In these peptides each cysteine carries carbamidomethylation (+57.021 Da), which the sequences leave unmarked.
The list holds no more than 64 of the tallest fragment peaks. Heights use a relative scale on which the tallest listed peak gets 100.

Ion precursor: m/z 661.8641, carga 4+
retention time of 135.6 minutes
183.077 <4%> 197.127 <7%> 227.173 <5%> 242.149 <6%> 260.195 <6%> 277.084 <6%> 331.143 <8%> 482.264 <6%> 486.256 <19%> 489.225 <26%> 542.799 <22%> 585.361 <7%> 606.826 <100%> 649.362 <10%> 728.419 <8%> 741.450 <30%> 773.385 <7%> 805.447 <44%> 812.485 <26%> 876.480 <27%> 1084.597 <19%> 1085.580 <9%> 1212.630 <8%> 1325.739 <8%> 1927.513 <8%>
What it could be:
1) IGHLGHLNELQLLGCLAGVEM[Oxidation]ILK - 0.90
Mods: oxidation on M21 | Theoretical neutral mass: 2643.4240 Da | Precursor mass error: +1.2 ppm | Intensity explained: 84% | Backbone bonds with an ion: 9 of 23 | Order not fixed by the main ion series: I1-L7, N8-E9, L13-L16, G18-V19, E20-I22, L23-K24
Peak identities: int LL (227.17) | int LQ (242.15) | y2 (260.20) | int EM[Oxidation] (277.08) | int LGC (331.14) | b9^2 (486.26) | b10^2 (542.80) | y5-CH4SO (585.36) | b11^2 (606.83) | y5 (649.36) | b7 (728.42) | y7-CH4SO (741.45) | y7 (805.45) | y8-CH4SO (812.49) | y8 (876.48) | b10 (1084.60) | b11 (1212.63) | b12 (1325.74)

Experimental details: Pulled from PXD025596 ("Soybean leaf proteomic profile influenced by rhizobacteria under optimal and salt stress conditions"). Species of origin: Glycine max. The sample: material: leaf; setting: growth chamber, vermiculite; time: 28 days after planting. Protein digestion was performed with trypsin. What were the spectra measured on? Q Exactive HF.